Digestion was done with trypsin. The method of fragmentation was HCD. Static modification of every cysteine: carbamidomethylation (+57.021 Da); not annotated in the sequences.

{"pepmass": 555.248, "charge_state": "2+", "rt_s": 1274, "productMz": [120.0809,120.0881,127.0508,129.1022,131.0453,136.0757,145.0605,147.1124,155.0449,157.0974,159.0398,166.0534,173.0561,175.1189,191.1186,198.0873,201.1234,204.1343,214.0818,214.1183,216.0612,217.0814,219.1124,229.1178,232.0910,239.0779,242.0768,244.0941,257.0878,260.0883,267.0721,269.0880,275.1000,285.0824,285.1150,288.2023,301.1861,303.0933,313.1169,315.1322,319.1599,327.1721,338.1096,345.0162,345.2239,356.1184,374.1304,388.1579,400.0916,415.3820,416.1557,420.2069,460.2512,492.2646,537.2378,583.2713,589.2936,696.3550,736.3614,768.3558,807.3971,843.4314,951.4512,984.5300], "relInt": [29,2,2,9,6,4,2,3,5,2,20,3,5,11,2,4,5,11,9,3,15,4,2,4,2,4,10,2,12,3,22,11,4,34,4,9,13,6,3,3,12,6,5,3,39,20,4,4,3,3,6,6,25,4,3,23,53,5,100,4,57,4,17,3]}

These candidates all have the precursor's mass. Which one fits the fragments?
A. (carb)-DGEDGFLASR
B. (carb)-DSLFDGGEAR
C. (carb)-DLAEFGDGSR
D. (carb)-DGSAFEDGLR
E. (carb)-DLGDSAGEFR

D
Match counts for b and y ions: 4 for A, 3 for B, 3 for C, 12 for D and 3 for E.

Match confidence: confident
What each peak is: 736.3614: y6; 807.3971: y7; 589.2936: y5; 345.2239: y3; 285.0824: b3-H2O; 120.0809: F immonium; 460.2512: y4; 356.1184: b4-H2O; 159.0398: b1; 951.4512: y9; 216.0612: b2; 175.1189: y1; 288.2023: y2; 131.0453: a1; 303.0933: b3; 173.0561: int DG; 275.1000: a3; 374.1304: b4; 127.0508: int GS-H2O; 219.1124: int AF; 145.0605: int GS; 191.1186: int AF-CO